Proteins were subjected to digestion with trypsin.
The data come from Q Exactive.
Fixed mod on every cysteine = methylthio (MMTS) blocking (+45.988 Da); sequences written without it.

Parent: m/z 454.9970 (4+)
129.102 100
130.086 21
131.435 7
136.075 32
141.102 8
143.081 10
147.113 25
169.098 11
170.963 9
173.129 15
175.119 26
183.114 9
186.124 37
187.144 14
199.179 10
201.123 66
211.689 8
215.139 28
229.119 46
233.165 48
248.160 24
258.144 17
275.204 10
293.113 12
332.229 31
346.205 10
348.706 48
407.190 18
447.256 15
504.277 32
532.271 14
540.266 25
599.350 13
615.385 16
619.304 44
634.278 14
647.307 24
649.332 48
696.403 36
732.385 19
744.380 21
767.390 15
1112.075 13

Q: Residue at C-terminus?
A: K (lysine).

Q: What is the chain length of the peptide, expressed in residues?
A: It has 17 residues.

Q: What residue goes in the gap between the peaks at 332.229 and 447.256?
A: The interval measures 115.027 and matches asparagine (N) with deamidation, residue mass 115.027.

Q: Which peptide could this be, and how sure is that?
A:
* VEIGKENTTIIDGN(deam)GKK: very strong, 99%

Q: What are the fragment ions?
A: 129.102 (y1-18), 130.086 (y1-17), 147.113 (y1), 201.123 (a2), 229.119 (b2), 275.204 (y2), 332.229 (y3), 447.256 (y4), 504.277 (y5), 619.304 (y6), 732.385 (y7)

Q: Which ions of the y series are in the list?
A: y1, y2, y3, y4, y5, y6 and y7.